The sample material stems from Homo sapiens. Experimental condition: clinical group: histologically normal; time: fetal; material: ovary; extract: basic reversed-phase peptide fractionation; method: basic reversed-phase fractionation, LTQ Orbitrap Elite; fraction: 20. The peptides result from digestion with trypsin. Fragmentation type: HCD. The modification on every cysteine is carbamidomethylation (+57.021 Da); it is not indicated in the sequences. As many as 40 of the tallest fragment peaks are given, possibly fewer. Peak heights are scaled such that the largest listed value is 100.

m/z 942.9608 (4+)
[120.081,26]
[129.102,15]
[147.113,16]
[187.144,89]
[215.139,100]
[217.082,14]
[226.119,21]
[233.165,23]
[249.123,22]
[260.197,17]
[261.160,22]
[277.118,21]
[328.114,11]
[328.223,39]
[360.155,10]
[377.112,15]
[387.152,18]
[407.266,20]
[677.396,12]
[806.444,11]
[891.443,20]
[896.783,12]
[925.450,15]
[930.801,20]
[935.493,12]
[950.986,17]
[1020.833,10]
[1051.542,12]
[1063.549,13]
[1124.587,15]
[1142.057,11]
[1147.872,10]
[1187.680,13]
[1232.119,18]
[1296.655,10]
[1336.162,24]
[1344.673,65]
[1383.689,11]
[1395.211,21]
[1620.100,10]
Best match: TLIFESECTPQSQFSIHASSNVNKQEENGVFIK (highly likely)
Modifications: only the fixed ones; Chemical formula: C164H254N44O56S; Calculated monoisotopic mass: 3767.8101 Da; Intensity explained: 83%; Taxon: Homo sapiens; Order not fixed by the main ion series: T1-L2, F4-C8, P10-Q11, S12-Q13, F14-I16, H17-K24, N28-V30
Interpreted peaks:
[120.081,26] "imm F"
[129.102,15] "y1-H2O"
[147.113,16] "y1"
[187.144,89] "a2"
[215.139,100] "b2"
[217.082,14] "int(ES)"
[226.119,21] "int(PQ)"
[233.165,23] "int(IF-CO)"
[249.123,22] "int(FE-CO)"
[260.197,17] "y2"
[261.160,22] "int(IF)"
[277.118,21] "int(FE)"
[328.114,11] "unknown"
[328.223,39] "b3"
[360.155,10] "int(ASSN)"
[377.112,15] "int(SEC)"
[387.152,18] "int(QEE)"
[407.266,20] "y3"
[677.396,12] "y6"
[806.444,11] "y7"
[891.443,20] "unknown"
[896.783,12] "y24+++"
[925.450,15] "unknown"
[930.801,20] "unknown"
[935.493,12] "y8"
[950.986,17] "y17++"
[1020.833,10] "unknown"
[1051.542,12] "unknown"
[1063.549,13] "y9"
[1124.587,15] "y20++"
[1142.057,11] "unknown"
[1147.872,10] "y30+++"
[1187.680,13] "unknown"
[1232.119,18] "y22++"
[1296.655,10] "unknown"
[1336.162,24] "y24-NH3++"
[1344.673,65] "y24++"
[1383.689,11] "unknown"
[1395.211,21] "y25++"
[1620.100,10] "unknown"